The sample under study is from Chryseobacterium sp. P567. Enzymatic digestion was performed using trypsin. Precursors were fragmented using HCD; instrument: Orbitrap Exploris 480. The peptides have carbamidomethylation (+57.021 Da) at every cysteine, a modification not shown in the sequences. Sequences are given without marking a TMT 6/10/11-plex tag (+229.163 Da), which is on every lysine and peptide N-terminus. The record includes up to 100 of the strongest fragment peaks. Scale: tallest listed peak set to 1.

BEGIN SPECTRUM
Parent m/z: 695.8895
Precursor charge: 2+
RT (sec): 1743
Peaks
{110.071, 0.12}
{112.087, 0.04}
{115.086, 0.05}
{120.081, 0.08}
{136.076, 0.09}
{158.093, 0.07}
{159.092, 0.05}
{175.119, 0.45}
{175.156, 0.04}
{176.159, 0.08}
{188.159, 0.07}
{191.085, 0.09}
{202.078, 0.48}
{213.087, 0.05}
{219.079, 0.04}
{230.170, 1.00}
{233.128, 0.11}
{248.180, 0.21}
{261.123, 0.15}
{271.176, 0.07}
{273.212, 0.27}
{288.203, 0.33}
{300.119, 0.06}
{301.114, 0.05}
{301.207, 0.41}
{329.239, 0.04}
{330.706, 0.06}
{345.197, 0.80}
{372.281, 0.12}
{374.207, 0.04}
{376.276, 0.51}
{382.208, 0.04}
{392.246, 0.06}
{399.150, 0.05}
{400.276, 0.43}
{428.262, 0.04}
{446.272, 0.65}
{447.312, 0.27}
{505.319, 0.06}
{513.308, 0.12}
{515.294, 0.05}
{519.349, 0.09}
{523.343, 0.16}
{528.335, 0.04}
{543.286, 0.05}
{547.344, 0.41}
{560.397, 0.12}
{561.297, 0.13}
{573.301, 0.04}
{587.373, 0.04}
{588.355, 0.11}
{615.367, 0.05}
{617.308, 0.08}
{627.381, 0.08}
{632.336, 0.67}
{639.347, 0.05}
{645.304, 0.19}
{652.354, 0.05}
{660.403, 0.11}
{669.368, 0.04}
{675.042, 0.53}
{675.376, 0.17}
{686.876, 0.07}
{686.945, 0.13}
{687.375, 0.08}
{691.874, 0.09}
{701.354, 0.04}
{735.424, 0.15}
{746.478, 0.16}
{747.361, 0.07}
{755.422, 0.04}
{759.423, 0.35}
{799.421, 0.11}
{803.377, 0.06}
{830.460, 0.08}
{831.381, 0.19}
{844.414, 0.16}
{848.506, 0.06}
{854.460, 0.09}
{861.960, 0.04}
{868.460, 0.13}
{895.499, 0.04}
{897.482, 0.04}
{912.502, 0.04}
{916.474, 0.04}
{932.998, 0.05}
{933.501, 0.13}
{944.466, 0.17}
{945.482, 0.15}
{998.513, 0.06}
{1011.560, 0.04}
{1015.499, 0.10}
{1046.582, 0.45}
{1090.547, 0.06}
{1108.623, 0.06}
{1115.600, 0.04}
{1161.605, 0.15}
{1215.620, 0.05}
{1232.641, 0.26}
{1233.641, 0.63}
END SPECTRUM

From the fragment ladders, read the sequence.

The precursor ion (m/z 695.8895, charge 2+) has a neutral mass of 1389.764 Da.

y series, C-terminal end first, starting from the mass of water plus a proton (19.018):
y1 376.276: +357.258 = K(+229.16)
y2 447.312: +71.036 = A
y3 560.397: +113.085 = L/I
y4 746.478: +186.081 = W
y? 1046.582: +300.104 = a gap that could be H + Y, or N + W
The gap from the last y ion to the whole peptide (MH+) is 344.19, which corresponds to possibly D, after taking off the terminal +229.16

b series | from N-terminus | start H+ (1.007):
b1 345.197: +344.190 = possibly D, after taking off the terminal +229.16
b? 645.304: +300.107 = a gap that could be H + Y, or N + W
b? 831.381: +186.077 = W
b? 944.466: +113.085 = L/I
b? 1015.499: +71.033 = A
Last b ion to whole peptide (MH+, less water): 357.26 = K(+229.16)

Reading, N- to C-terminus: {344.190}{300.107}WLAK (unresolved stretches are given as masses). Mass does not tell L from I, so L stands for either.

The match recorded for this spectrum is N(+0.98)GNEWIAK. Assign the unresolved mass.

- (+229.16)-N(+0.98): calculated 344.190, observed 344.190
- GNE: calculated 300.107, observed 300.107
Calculated mass 1389.766 Da; observed 1389.764 Da.

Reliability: 0.98
Peak labels: 159.092 -> immonium W | 230.170 -> intact tag | 301.114 -> internal GNE | 345.197 -> b(1) | 376.276 -> y(1) | 447.312 -> y(2) | 560.397 -> y(3) | 617.308 -> a(4) | 645.304 -> b(4) | 687.375 -> precursor-NH3^2 | 746.478 -> y(4) | 831.381 -> b(5) | 916.474 -> a(6) | 944.466 -> b(6) | 1015.499 -> b(7) | 1046.582 -> y(7)